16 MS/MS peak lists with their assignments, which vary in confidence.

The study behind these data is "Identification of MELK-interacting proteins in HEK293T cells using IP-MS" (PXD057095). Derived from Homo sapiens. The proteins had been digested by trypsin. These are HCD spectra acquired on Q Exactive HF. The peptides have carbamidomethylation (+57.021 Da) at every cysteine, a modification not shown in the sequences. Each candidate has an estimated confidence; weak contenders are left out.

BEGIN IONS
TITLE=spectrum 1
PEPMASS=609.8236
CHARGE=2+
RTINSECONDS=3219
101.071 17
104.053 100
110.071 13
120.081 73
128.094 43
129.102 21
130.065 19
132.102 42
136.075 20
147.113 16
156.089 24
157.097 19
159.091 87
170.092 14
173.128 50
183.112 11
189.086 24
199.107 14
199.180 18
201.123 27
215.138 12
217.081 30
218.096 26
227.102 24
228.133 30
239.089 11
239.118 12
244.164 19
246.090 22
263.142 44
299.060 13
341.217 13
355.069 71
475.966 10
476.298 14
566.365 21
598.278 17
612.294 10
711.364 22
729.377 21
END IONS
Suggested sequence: VGASEATLLNML
Probability: 0.85
Calculated mass: 1217.6326 Da | Error: +0.1 ppm | Bonds covered: 5 of 11 | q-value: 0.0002
Fragment ions: Imm-M 104.053, a2 129.102, y1 132.102, b2 157.097, b3 228.133, y2 263.142, internal LLN 341.217, b7-H2O 598.278, b8-H2O 711.364, b8 729.377

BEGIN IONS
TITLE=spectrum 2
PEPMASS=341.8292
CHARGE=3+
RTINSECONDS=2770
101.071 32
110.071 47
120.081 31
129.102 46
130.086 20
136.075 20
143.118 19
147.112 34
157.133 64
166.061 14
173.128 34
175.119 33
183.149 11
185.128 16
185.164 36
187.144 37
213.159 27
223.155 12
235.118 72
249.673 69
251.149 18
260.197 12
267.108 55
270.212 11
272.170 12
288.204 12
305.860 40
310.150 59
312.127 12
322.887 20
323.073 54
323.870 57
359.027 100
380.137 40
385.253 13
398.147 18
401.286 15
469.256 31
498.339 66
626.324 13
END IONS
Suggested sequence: HEMPPHIY
Probability: 0.30
Fragment ions: Imm-H 110.071, Imm-Y 136.075, b2 267.108, b3-H2O 380.137, b3 398.147, y5 626.324

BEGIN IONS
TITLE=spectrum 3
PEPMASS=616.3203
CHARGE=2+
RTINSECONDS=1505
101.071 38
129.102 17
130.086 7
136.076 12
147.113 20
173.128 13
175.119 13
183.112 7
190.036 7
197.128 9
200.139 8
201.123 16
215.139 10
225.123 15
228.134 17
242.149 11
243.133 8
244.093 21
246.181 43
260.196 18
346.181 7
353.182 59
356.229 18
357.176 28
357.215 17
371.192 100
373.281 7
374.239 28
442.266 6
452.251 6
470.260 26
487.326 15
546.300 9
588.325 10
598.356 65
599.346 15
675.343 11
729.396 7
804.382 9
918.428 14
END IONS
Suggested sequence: LSLNEESLGNR
Probability: 0.90
Calculated mass: 1230.6204 Da | Error: +4.6 ppm | Bonds covered: 7 of 10 | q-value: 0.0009 | From protein: Eukaryotic translation initiation factor 4B (EIF4B, P23588) | Location: 154-164 | Species: Homo sapiens
Fragment ions: a2 173.128, y1 175.119, b2-H2O 183.112, b2 201.123, y3 346.181, y5 546.300, y6 675.343, y7 804.382, y8 918.428

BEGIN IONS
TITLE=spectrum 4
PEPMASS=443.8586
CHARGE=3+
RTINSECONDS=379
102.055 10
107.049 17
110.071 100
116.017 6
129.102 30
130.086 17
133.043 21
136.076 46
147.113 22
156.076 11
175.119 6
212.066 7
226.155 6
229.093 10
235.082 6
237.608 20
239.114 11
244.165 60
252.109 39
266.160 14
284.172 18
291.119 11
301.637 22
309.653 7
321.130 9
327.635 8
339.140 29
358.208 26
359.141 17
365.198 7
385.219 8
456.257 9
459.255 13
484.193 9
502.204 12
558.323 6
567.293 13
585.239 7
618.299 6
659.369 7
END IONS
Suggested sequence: HNSYTCE[-18.0106]ATHK
Probability: 0.60
Other contenders: HNSYT[-18.0106]CEATHK, probability 0.25
These differ only in where the modification sits.
Fragment ions (best match): Imm-H 110.071, y1-H2O 129.102, y1-NH3 130.086, Imm-C(cam) 133.043, Imm-Y 136.076, y1 147.113, b2-NH3 235.082, internal TH 239.114, b2 252.109, y2-H2O 266.160, y2 284.172, b3-H2O 321.130, b3 339.140, y3 385.219, y4 456.257, b4-H2O 484.193, b4 502.204, y5 567.293, b5-H2O 585.239

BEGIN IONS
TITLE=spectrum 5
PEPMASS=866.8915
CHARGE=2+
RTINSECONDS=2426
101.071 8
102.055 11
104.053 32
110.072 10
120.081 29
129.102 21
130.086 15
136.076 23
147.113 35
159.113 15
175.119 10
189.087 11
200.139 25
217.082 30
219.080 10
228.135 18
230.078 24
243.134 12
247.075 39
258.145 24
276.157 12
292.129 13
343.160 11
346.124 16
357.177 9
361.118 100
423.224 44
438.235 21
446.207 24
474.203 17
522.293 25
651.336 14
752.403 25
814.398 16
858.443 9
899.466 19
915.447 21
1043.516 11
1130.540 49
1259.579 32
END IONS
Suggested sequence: MDNLESQTYEVFEK
Probability: 0.99
Calculated mass: 1731.7662 Da | Error: +1.3 ppm | Bonds covered: 11 of 13 | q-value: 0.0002 | From protein: Protein arginine N-methyltransferase 5 (PRMT5, O14744) | Location: 316-329 | Species: Homo sapiens
Fragment ions: Imm-Q 101.071, Imm-E 102.055, Imm-M 104.053, Imm-F 120.081, y1-H2O 129.102, y1-NH3 130.086, Imm-Y 136.076, y1 147.113, internal ES-CO 189.087, internal NL-CO 200.139, internal ES 217.082, a2 219.080, internal NL 228.135, internal DN 230.078, internal LE 243.134, b2 247.075, y2-H2O 258.145, y2 276.157, internal DNL 343.160, internal NLE 357.177, b3 361.118, y3 423.224, a4 446.207, b4 474.203, y4 522.293, y5 651.336, y6 814.398, y7 915.447, y9 1130.540, y10 1259.579

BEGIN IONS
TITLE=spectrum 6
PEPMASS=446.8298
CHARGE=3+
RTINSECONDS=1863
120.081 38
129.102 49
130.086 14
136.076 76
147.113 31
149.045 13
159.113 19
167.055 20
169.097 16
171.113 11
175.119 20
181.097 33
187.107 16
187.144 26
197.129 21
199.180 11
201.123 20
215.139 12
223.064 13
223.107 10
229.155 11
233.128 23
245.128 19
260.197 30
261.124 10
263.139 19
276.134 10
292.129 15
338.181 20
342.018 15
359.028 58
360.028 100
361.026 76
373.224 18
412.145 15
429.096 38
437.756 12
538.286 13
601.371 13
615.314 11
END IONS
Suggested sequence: unknown

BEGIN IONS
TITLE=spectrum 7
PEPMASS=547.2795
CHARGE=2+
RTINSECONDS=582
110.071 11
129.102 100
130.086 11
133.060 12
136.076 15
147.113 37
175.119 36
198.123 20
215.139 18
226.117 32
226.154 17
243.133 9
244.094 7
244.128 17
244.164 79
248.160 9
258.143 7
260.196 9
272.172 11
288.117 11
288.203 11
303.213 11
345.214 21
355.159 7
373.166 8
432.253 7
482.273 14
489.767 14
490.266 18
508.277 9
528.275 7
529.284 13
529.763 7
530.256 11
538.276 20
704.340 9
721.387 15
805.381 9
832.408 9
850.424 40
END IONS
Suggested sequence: N[+0.9840]KENVYTPK
Probability: 0.99
Calculated mass: 1092.5451 Da | Error: -0.6 ppm | Bonds covered: 7 of 8 | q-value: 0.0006 | From protein: Maternal embryonic leucine zipper kinase (MELK, Q14680) | Location: 422-430 | Species: Homo sapiens
Fragment ions: y1-H2O 129.102, y1-NH3 130.086, Imm-Y 136.076, y1 147.113, b2-H2O 226.117, y2-H2O 226.154, internal EN 244.094, b2 244.128, y2 244.164, internal KE 258.143, y3 345.214, b3-H2O 355.159, b3 373.166, y8 2+ 489.767, y4-H2O 490.266, y4 508.277, parent-H2O 2+ 538.276, y6 721.387, y7-H2O 832.408, y7 850.424

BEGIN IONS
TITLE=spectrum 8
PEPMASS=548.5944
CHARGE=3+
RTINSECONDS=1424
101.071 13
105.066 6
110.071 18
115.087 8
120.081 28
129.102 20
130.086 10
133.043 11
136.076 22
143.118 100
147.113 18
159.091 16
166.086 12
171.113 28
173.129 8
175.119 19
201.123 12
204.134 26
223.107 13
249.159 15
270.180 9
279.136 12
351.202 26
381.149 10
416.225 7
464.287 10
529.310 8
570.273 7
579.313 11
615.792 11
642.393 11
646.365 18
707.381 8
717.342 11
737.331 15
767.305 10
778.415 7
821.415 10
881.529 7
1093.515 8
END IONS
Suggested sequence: AVDQHN[+0.9840]AEAQDIFGK
Probability: 0.90
Calculated mass: 1642.7587 Da | Error: +1.6 ppm | Bonds covered: 9 of 14 | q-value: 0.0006 | From protein: Kinesin-like protein KIF11 (KIF11, P52732) | Location: 522-536 | Species: Homo sapiens
Fragment ions: Imm-Q 101.071, Imm-H 110.071, Imm-F 120.081, y1-H2O 129.102, y1-NH3 130.086, a2 143.118, y1 147.113, b2 171.113, y2 204.134, y3 351.202, internal DQH 381.149, y4 464.287, y5 579.313, y11 2+ 615.792, y7 778.415, y10 1093.515

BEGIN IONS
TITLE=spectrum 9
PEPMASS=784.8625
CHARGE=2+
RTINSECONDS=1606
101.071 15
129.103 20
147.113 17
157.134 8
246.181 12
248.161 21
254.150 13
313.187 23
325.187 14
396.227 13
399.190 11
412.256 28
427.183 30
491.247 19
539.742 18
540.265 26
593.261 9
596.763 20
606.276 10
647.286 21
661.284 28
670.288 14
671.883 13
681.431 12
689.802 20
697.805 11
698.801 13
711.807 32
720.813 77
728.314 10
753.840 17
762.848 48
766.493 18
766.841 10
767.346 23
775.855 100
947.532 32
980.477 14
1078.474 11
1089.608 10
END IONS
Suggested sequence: IAQLEEQLDNETK and a potassium ion in place of a proton (+37.956 Da), position not fixed by the fragments
Probability: 0.90
From protein: Myosin-9 (MYH9, P35579) | Location: 1816-1828 | Species: Homo sapiens
Fragment ions: Imm-Q 101.071, y1-H2O 129.103, y1 147.113, a2 157.134, y2 248.161, b3 313.187, y4 491.247, b5 593.261, y5 606.276, y12 2+ 728.314, parent-H2O 2+ 775.855, b9 1078.474

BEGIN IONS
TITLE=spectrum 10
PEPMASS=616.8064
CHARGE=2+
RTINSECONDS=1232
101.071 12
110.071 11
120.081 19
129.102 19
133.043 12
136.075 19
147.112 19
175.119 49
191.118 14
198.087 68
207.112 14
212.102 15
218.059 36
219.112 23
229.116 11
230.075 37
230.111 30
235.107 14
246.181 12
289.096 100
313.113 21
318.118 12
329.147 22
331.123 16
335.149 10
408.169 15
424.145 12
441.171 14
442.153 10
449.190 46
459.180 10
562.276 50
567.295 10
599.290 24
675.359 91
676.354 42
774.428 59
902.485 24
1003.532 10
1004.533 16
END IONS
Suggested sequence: N[+0.9840]NTQVLINCR
Probability: 0.55
Other contenders: NN[+0.9840]TQVLINCR, probability 0.40
These differ only in where the modification sits.
From protein: Small nuclear ribonucleoprotein Sm D2 (SNRPD2, P62316) | Location: 38-47 | Species: Homo sapiens
Fragment ions (best match): Imm-Q 101.071, Imm-C(cam) 133.043, y1 175.119, internal TQ-H2O 212.102, b2 230.075, internal TQ 230.111, b3-H2O 313.113, y2-NH3 318.118, b3 331.123, y2 335.149, b4-H2O 441.171, b4-NH3 442.153, y3 449.190, b4 459.180, y4 562.276, y5 675.359, y6 774.428, y7 902.485, y8 1003.532

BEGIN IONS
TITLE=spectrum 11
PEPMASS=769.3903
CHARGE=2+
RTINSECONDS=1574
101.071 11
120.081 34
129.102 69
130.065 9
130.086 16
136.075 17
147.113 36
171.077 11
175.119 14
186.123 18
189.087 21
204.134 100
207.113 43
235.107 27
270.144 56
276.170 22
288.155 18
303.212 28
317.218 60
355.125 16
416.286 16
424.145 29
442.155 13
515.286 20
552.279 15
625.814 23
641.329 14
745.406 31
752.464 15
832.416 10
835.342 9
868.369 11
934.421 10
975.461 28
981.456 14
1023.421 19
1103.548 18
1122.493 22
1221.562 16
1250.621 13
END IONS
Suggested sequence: STVFKDDDDVVIGK
Probability: 0.99
Calculated mass: 1536.7672 Da | Error: -0.7 ppm | Bonds covered: 10 of 13 | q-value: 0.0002 | From protein: Actin-related protein 2/3 complex subunit 2 (ARPC2, O15144) | Location: 166-179 | Species: Homo sapiens
Fragment ions: Imm-F 120.081, y1-H2O 129.102, y1-NH3 130.086, y1 147.113, b2-H2O 171.077, y2-H2O 186.123, b2 189.087, y2 204.134, b3-H2O 270.144, internal FK 276.170, b3 288.155, y3 317.218, y4 416.286, y10 2+ 552.279, y11 2+ 625.814, y7 745.406, y9 975.461, b9 1023.421, y10 1103.548, b10 1122.493, b11 1221.562, y11 1250.621

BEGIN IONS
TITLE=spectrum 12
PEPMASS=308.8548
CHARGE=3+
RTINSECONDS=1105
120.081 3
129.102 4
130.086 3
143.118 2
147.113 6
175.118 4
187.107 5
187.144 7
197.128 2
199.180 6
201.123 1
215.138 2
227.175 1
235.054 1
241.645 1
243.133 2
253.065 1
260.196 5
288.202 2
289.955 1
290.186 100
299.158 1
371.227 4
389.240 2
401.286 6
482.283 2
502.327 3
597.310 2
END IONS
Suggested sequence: IATHLEIK
Probability: 0.90
Calculated mass: 923.5440 Da | Error: -1.6 ppm | Bonds covered: 4 of 7
Fragment ions: y1-H2O 129.102, y1-NH3 130.086, y1 147.113, y2 260.196, y3-H2O 371.227, y3 389.240, y4 502.327

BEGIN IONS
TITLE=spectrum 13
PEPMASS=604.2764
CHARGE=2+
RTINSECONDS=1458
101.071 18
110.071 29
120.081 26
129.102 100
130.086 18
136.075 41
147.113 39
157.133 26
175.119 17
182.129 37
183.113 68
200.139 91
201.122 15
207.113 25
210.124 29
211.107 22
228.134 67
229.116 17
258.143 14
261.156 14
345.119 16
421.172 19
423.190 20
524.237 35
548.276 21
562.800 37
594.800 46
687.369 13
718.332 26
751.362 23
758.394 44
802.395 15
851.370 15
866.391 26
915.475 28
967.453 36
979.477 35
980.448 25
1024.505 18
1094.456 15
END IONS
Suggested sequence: INEDW[+15.9949]LCNK
Probability: 0.70
Fragment ions: y1-H2O 129.102, y1-NH3 130.086, y1 147.113, a2 200.139, b2-H2O 210.124, b2-NH3 211.107, b2 228.134, y2 261.156, y6 851.370, y8 1094.456

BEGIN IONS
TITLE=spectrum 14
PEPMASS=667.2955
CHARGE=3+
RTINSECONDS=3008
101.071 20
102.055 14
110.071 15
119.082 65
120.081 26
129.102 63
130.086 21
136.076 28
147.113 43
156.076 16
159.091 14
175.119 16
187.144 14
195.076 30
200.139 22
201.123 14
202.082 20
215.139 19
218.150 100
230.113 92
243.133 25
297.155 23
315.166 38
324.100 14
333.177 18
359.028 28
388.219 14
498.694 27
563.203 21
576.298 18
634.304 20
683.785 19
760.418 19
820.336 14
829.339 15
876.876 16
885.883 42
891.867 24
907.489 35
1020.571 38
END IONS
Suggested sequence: TQLEELEDELQATEDAK + a potassium ion in place of a proton (+37.956 Da) (site open)
Probability: 0.40
Fragment ions: Imm-Q 101.071, Imm-E 102.055, y1-H2O 129.102, y1-NH3 130.086, y1 147.113, y2-H2O 200.139, y2-NH3 201.123, y2 218.150, b2 230.113, y3-H2O 315.166, y3 333.177, y6 634.304, y14-H2O 2+ 820.336, y14 2+ 829.339, y15-H2O 2+ 876.876, y15 2+ 885.883

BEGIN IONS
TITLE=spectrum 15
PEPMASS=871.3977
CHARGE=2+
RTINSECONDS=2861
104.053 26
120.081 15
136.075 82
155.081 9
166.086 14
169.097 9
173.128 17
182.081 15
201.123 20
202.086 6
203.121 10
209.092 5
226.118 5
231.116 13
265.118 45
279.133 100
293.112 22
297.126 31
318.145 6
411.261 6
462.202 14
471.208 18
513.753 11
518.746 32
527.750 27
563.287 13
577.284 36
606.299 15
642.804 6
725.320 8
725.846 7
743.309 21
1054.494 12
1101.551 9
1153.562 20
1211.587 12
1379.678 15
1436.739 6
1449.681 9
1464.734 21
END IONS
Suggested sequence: YEPGYNSSHPTIVMF
Probability: 0.50
Fragment ions: Imm-M 104.053, Imm-F 120.081, Imm-Y 136.075, y1 166.086, a2 265.118, b2 293.112, y2 297.126, internal PGY 318.145, internal PTIV 411.261, y13 1449.681

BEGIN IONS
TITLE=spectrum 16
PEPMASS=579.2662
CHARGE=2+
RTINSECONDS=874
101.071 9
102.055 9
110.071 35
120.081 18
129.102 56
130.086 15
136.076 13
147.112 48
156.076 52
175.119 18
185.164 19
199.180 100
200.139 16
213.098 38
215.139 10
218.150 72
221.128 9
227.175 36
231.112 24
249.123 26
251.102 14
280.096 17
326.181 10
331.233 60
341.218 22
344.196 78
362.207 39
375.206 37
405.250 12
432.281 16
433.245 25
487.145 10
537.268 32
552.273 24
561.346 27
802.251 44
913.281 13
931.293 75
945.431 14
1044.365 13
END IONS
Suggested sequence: KGDECELLGH
Probability: 0.70
Fragment ions: Imm-E 102.055, Imm-H 110.071, y1 156.076, y2 213.098, y3 326.181, b8 945.431